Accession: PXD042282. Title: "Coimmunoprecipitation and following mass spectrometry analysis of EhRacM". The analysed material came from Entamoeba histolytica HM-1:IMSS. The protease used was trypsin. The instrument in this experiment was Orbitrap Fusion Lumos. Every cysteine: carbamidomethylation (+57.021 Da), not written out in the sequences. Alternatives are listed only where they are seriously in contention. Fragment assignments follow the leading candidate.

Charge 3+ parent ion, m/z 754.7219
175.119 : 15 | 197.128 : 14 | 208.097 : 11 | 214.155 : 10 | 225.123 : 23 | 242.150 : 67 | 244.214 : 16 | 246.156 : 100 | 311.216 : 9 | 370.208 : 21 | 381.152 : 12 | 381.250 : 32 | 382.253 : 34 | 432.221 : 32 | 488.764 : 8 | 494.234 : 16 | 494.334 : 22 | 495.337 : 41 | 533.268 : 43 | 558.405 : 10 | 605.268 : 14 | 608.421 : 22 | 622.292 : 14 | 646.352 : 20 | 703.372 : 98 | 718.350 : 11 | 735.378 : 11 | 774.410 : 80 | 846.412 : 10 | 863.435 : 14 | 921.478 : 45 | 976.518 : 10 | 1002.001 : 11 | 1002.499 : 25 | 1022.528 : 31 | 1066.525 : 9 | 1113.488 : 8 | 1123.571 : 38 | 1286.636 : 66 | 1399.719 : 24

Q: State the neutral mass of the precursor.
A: Neutral mass = 3 × (m/z − 1.00728) = 2261.144 Da.

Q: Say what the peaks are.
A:
175.119	y1
214.155	a2
225.123	b2-NH3
242.150	b2
246.156	y2
370.208	b3
381.152	int. DQH
432.221	y4
488.764	b8++
494.234	int. IDQH
533.268	y5
646.352	y6
703.372	y7
774.410	y8
846.412	b7-NH3
863.435	b7
921.478	y9
976.518	b8
1002.001	y18-H2O++
1002.499	y18-NH3++
1022.528	y10
1066.525	y19-NH3++
1123.571	y11
1286.636	y12
1399.719	y13

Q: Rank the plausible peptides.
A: IQQIDQHIYTTFAGLTADAR
Estimated probability: 98%

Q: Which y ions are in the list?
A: y1, y2, y4, y5, y6, y7, y8, y9, y10, y11, y12 and y13.

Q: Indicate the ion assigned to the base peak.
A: m/z 246.156 is labelled y2, which refers to the last 2 residues (AR), charge 1+.

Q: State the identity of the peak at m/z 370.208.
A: The peak at m/z 370.208 is b3: the first 3 residues (IQQ), charge 1+.

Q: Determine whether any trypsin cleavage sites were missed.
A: No site was missed.